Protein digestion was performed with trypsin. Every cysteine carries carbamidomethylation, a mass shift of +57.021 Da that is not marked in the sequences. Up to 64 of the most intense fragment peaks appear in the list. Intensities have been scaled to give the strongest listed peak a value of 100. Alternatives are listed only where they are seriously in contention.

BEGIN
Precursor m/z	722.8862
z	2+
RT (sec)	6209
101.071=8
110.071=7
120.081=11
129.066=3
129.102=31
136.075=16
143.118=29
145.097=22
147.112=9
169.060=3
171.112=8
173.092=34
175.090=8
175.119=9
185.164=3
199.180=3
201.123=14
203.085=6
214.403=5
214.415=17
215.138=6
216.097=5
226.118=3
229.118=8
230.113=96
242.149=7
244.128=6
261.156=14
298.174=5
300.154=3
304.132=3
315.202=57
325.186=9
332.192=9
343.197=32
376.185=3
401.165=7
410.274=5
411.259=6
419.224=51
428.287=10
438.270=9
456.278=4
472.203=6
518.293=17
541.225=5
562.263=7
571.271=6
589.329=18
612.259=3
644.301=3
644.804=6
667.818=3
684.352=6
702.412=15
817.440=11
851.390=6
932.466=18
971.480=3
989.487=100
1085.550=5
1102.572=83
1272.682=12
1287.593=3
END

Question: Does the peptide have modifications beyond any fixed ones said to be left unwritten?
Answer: Modifications to report: none.

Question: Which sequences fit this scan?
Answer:
1. TAGILGDDLAVSANK (0.99)

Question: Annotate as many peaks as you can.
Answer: AG-CO internal (101.071); AG internal (129.066); y1-H2O (129.102); GI-CO internal (143.118); a2 (145.097); y1 (147.112); GI internal (171.112); b2 (173.092); DL-CO internal (201.123); DL internal (229.118); b3 (230.113); AGI internal (242.149); y2-NH3 (244.128); y2 (261.156); DLA internal (300.154); a4 (315.202); b4-H2O (325.186); y3 (332.192); b4 (343.197); LGDD internal (401.165); y4 (419.224); a5 (428.287); b5-H2O (438.270); b5 (456.278); y5 (518.293); y6 (589.329); y7 (702.412); y8 (817.440); y9 (932.466); y10-H2O (971.480); y10 (989.487); y11-NH3 (1085.550); y11 (1102.572); y13 (1272.682)

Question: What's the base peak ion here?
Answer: Ion y10 is the peak at m/z 989.487: the last 10 residues (GDDLAVSANK), charge 1+.

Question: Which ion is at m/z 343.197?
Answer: The peak at m/z 343.197 comes from b4, that is, the first 4 residues (TAGI), charge 1+.

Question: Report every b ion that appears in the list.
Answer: b2, b3, b4 and b5.

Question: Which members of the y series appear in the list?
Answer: y1, y2, y3, y4, y5, y6, y7, y8, y9, y10, y11 and y13.